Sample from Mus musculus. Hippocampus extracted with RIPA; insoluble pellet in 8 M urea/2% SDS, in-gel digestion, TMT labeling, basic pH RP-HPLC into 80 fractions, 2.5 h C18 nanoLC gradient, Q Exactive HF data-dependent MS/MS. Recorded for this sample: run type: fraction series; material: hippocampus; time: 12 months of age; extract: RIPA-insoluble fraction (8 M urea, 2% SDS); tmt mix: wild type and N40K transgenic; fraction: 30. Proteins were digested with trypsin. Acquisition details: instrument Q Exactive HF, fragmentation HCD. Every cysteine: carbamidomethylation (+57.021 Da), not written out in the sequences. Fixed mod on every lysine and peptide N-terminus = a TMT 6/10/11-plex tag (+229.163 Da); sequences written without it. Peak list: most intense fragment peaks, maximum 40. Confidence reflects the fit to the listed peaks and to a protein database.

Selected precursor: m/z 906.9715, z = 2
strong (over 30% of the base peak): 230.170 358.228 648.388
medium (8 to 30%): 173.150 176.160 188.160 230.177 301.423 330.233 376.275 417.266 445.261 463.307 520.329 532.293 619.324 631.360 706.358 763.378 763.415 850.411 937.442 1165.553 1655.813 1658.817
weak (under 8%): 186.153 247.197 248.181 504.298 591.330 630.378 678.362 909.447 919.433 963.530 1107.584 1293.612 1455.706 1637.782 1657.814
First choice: QSSSSGSSIDQGSK
Estimated confidence: 99%
Modifications: only the fixed ones | Molecular formula: C67[13C]8H127N19[15N]2O30 | Calculated monoisotopic mass: 1811.9267 Da | Precursor mass error: +1.0 ppm | Intensity explained: 84% | Cleavages seen: 13 of 13 | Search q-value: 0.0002 | Protein's organism: Mus musculus | Precursor neutral mass: 1811.928 Da
Fragment ions: y1 376.28; y2 463.31; y3 520.33; y4 648.39; y5 763.42; y7 963.53; y9 1107.58; y13 1455.71; b1 358.23; b2 445.26; b3 532.29; b4 619.32; b5 706.36; b6 763.38; b7 850.41; b8 937.44; b10 1165.55; b11 1293.61; y4-H2O 630.38; y4-NH3 631.36; b8-H2O 919.43; a1 330.23; a2 417.27; a3 504.30; a4 591.33; a5 678.36; a8 909.45; whole tag 230.17